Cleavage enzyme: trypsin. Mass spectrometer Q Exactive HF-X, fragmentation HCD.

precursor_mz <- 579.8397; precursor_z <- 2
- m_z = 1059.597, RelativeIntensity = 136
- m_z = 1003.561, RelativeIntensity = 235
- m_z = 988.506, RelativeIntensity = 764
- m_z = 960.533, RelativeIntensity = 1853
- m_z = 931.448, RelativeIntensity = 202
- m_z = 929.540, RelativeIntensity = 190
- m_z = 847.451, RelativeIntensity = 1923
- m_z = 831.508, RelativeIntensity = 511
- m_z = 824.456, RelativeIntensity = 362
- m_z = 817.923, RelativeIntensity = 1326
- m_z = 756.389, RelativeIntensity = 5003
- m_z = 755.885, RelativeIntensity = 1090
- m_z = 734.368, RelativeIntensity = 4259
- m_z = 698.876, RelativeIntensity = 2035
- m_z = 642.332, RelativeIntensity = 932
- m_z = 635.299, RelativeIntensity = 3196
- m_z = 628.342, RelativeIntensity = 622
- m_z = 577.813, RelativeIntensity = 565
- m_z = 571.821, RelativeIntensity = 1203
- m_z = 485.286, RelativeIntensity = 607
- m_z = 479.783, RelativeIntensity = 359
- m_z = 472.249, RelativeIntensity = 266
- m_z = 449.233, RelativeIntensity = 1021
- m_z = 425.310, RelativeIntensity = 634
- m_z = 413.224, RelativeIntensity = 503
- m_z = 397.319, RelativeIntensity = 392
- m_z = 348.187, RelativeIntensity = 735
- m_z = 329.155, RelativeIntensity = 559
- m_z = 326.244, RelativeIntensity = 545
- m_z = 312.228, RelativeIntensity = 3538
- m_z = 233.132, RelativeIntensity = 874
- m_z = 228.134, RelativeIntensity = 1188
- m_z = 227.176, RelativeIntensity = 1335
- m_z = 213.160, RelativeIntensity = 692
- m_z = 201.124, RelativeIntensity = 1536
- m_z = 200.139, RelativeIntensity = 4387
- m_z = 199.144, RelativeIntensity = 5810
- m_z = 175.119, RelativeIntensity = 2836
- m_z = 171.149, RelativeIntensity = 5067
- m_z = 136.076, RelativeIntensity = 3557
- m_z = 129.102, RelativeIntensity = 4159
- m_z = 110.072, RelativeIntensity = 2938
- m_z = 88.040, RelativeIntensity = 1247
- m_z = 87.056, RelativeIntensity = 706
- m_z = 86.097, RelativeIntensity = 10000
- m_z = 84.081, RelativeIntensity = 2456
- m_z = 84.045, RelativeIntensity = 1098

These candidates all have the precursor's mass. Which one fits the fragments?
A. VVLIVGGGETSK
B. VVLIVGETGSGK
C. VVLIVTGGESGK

Answer: B

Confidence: 0.99
Marked peaks:
84.05 → imm(E-H2O)
84.08 → imm(K-NH3)
86.10 → imm(L/I)
129.10 → y1-H2O
171.15 → a2
199.14 → b2
213.16 → int VL
227.18 → int LI
312.23 → b3
326.24 → int VLI
348.19 → y4
397.32 → a4
425.31 → b4
449.23 → y5
635.30 → y7
734.37 → y8
847.45 → y9
960.53 → y10
1059.60 → y11